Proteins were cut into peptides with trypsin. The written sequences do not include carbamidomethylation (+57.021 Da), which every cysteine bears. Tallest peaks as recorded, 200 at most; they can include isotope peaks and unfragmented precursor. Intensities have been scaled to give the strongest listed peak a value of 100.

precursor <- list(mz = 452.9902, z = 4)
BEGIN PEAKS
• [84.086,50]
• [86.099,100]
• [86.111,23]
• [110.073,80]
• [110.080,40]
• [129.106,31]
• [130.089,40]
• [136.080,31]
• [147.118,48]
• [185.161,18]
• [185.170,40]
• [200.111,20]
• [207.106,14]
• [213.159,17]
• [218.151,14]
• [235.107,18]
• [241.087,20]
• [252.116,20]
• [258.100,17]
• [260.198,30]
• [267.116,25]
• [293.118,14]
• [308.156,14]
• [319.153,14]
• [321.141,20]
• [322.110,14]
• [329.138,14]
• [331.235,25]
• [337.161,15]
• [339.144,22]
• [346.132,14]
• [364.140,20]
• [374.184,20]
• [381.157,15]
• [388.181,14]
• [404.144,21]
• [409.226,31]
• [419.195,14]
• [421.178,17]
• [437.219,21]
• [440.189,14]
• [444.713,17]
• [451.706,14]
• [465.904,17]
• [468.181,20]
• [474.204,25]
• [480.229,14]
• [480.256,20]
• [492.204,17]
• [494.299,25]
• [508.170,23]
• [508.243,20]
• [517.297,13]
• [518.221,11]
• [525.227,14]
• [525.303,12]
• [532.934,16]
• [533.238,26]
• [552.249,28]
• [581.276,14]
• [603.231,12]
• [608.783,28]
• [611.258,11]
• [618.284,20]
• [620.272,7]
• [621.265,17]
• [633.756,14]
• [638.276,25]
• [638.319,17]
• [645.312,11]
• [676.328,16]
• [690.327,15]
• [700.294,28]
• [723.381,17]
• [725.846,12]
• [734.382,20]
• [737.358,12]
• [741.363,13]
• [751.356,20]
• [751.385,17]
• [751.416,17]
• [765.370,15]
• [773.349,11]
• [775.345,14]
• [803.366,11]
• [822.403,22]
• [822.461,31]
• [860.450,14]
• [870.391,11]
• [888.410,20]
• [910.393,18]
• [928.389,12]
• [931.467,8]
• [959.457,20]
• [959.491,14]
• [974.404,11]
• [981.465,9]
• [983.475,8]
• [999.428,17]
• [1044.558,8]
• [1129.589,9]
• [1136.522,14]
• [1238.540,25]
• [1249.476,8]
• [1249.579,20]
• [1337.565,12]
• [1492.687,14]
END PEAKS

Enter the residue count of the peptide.
Peptide length = 16 residues.

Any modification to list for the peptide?
Negative.

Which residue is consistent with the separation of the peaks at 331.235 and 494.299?
The separation is 163.064, consistent with tyrosine (Y) at residue mass 163.063.

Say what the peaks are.
86.099 = imm(L/I) | 110.073 = imm(H) | 130.089 = y1-NH3 | 260.198 = y2 | 494.299 = y4 | 331.235 = y3 | 480.256 = y8^2+ | 734.382 = y6-NH3 | 213.159 = b2 | 465.904 = y12^3+ | 751.385 = y6 | 532.934 = y14^3+ | 959.491 = y8 | 737.358 = b7 | 1129.589 = y10

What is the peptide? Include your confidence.
VLSNHEGLHAQEYAIK [0.99]

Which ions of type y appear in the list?
y2, y3, y4, y6, y8, y10, y12 and y14.

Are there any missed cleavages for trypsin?
The peptide contains none.